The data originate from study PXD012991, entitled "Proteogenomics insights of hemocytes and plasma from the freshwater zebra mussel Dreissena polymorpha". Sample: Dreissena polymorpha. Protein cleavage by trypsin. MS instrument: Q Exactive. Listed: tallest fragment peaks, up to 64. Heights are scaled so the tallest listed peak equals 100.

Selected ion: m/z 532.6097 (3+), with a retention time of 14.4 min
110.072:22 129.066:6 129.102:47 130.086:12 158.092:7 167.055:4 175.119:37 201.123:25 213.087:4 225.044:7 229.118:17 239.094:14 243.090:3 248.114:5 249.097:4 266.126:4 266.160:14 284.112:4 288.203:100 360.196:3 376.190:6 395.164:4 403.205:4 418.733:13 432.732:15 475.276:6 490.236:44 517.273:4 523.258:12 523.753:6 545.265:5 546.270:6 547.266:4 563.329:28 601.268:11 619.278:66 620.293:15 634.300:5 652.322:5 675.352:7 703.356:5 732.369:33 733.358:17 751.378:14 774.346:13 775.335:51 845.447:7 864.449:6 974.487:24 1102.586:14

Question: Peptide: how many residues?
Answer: Residues: 13.

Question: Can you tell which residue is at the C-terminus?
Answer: Arginine (R).

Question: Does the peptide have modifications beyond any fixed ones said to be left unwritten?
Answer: None.

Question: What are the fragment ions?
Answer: 175.119 y1; 403.205 y3; 490.236 y4; 619.278 y5; 732.369 y6; 845.447 y7; 974.487 y8; 1102.586 y9; 229.118 b2; 751.378 b6; 376.190 b6++; 432.732 b7++; 158.092 y1-NH3; 601.268 y5-H2O; 675.352 y11-H2O++; 733.358 b6-H2O; 201.123 a2; 266.126 int QH; 266.160 int HK; 395.164 int EQH; 523.258 int EQHK; 110.072 immonium H

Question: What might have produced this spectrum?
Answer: VEQHKEIIESNNR
Match confidence: 99%
Could also be: nothing close

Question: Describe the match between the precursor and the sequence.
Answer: The error is +0.6 ppm relative to the theoretical m/z of 532.6094.

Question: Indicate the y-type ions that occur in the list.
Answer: y1, y3, y4, y5, y6, y7, y8 and y9.